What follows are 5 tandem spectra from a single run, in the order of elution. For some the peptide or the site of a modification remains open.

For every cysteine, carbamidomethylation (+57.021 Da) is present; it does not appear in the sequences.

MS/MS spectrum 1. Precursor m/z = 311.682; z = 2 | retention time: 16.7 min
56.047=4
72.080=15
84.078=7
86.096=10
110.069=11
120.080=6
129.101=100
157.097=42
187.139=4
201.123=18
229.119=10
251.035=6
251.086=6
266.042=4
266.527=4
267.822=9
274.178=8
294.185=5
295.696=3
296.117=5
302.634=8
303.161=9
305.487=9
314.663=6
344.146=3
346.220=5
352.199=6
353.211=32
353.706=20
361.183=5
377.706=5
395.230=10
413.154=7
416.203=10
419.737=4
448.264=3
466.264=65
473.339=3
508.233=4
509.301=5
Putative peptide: no confident match

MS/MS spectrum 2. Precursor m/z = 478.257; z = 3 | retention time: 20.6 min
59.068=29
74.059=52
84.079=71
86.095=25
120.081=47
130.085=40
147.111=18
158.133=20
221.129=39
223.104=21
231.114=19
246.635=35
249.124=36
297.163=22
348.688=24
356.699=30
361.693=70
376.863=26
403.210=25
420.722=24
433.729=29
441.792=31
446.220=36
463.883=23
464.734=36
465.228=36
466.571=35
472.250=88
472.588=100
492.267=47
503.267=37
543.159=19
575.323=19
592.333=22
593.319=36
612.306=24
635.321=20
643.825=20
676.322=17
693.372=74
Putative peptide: none found

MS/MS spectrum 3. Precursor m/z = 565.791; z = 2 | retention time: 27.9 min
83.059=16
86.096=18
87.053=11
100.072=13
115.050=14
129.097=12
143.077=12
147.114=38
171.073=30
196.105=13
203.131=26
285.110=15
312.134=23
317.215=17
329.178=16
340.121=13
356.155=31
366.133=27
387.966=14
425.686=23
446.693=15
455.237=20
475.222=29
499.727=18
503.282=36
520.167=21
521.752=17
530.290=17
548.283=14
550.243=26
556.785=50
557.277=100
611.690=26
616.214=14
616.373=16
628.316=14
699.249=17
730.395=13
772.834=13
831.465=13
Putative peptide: unidentified

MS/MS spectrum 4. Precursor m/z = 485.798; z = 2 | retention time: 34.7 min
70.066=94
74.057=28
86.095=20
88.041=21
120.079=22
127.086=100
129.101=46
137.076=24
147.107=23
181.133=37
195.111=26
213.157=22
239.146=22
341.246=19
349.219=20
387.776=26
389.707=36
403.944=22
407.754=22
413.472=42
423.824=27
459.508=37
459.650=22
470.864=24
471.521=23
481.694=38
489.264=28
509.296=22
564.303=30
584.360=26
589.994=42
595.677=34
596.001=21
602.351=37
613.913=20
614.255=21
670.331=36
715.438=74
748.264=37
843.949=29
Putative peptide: GVVLDNLLK
ID confidence: moderate, 65%
Alternatives: none
Fragment matches: 86.10 [imm. L/I], 88.04 [imm. D], 129.10 [a2], 349.22 [y6-H2O^2], 407.75 [y7^2], 602.35 [y5], 715.44 [y6]

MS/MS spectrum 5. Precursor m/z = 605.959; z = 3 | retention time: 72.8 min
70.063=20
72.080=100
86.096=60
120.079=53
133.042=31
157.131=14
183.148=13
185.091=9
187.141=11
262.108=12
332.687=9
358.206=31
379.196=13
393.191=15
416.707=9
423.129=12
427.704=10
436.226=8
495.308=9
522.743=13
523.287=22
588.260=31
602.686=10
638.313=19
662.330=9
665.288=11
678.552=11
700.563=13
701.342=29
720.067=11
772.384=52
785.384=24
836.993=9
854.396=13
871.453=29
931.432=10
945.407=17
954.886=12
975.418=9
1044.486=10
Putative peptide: unknown

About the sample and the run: The sample material stems from Morus alba. Conditions of this sample: material: suspension culture cells; extract: total protein, phenol extraction, tryptic digest; time: 72 h. Digest: trypsin. Spectra from 6550 iFunnel Q-TOF LC/MS, fragmentation method CID.